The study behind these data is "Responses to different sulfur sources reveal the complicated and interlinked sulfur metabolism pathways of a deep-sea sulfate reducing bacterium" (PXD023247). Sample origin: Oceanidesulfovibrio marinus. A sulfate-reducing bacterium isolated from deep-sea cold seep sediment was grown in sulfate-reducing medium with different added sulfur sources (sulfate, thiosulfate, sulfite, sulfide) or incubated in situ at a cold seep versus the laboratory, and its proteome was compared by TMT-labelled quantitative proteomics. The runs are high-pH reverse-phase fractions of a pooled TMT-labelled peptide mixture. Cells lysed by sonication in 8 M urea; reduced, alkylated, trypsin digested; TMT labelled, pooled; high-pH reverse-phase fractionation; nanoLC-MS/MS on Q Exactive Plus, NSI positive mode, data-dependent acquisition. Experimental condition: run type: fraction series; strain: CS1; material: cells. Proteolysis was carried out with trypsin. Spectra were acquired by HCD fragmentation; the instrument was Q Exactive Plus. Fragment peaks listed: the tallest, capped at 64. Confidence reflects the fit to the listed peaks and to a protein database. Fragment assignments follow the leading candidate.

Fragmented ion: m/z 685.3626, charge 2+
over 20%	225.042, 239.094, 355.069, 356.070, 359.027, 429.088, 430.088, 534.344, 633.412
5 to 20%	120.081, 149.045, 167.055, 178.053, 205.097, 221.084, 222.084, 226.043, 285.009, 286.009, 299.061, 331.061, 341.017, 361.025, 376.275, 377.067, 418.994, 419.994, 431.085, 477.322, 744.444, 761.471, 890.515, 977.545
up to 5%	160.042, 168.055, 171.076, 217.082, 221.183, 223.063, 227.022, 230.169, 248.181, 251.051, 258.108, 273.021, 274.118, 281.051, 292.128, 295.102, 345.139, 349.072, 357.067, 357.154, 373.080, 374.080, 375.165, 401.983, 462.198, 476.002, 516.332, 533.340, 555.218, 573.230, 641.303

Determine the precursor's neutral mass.
From (m/z − 1.00728) × 2 we get 1368.711 Da.

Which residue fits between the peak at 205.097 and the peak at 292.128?
Delta = 87.031; match: serine (S) (residue mass 87.032).

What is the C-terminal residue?
Lysine, symbol K.

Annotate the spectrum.
376.28,y1 +K[TMT6plex]
477.32,y2 +T
534.34,y3 +G
633.41,y4 +V
761.47,y5 +Q
890.52,y6 +E
977.55,y7 +S
205.10,b2 +FG
292.13,b3 +S
516.33,y3-H2O
744.44,y5-NH3
274.12,b3-H2O
375.17,b4-H2O
462.20,b5-H2O
345.14,int SEQ
120.08,imm. F
230.17,whole tag

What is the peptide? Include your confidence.
#1 FGSTSEQVGTK[TMT6plex] [99%]

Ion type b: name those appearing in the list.
b2 and b3.

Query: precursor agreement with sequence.
The error is +1.3 ppm relative to the theoretical m/z of 685.3617.

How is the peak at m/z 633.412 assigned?
You are looking at y4 at m/z 633.412, which corresponds to the last 4 residues (VGTK), charge 1+.

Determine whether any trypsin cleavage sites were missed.
Count: 0.